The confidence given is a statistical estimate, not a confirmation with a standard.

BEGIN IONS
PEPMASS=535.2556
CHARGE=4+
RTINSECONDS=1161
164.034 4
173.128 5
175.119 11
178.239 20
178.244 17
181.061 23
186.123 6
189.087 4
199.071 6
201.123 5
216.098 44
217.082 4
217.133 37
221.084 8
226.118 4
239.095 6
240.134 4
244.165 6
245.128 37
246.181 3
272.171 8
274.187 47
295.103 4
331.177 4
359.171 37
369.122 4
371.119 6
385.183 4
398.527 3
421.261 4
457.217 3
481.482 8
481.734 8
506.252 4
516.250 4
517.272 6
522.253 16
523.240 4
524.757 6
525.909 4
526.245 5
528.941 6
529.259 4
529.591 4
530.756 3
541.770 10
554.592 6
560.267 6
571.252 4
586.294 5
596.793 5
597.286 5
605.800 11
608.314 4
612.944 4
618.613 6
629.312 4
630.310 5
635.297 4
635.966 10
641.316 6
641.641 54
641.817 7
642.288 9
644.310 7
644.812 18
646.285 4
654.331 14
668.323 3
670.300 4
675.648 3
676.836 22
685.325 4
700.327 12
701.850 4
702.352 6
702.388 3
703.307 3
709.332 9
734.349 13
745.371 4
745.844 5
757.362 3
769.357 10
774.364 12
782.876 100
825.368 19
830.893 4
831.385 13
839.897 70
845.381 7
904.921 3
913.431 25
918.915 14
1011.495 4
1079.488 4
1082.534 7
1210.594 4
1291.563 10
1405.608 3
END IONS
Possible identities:
- SQPFNPDAAQANKN[+0.9840]HQDVR: 99%
Elemental formula: C89H136N30O32
Explained intensity: 65%
Bonds covered: 15 of 18
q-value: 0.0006
From protein: Rap guanine nucleotide exchange factor 4 (RAPGEF4, Q8WZA2)
Species: Homo sapiens
Neutral mass: 2136.993 Da
Stretches of unproven order: S1-Q2, N12-K13, Q16-D17
Ion assignments: 175.119 y1; 274.187 y2; 517.272 y4; 654.331 y5; 769.357 y6; 385.183 y6++; 1011.495 y8; 506.252 y8++; 1082.534 y9; 541.770 y9++; 1210.594 y10; 605.800 y10++; 641.316 y11++; 676.836 y12++; 734.349 y13++; 782.876 y14++; 522.253 y14+++; 839.897 y15++; 560.267 y15+++; 913.431 y16++; 457.217 y16++++; 641.641 y17+++; 481.482 y17++++; 216.098 b2; 685.325 b13++; 596.793 y10-H2O++; 597.286 y10-NH3++; 668.323 y12-NH3++; 774.364 y14-NH3++; 830.893 y15-H2O++; 831.385 y15-NH3++; 904.921 y16-NH3++; 199.071 b2-NH3; 530.756 precursor-H2O++++; 217.133 int PF-CO; 226.118 int QP; 245.128 int PF; 359.171 int PFN; 571.252 int PFNPD; 642.288 int PFNPDA; 481.734 y17++++ M+1; 641.817 y11++ M+1

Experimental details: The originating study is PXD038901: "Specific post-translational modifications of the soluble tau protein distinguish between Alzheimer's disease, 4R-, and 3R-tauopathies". The sample analysed here came from Homo sapiens. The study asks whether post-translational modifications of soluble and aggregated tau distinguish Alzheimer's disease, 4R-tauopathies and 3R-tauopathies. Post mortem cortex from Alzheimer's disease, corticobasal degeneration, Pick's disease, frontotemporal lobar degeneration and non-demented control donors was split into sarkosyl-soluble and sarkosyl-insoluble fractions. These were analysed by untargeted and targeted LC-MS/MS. Sarkosyl fractionation of cortex; soluble tau immunoprecipitated (HJ8.7), insoluble pellet urea-solubilised; trypsin digestion; nanoLC C18, Orbitrap Fusion Lumos, DDA HCD for PTMs and SureQuant PRM with AQUA peptides for isoforms. Sample conditions: material: post mortem brain cortex. The peptides come from proteins digested with trypsin. The spectra come from Orbitrap Fusion Lumos, and fragmentation was by HCD.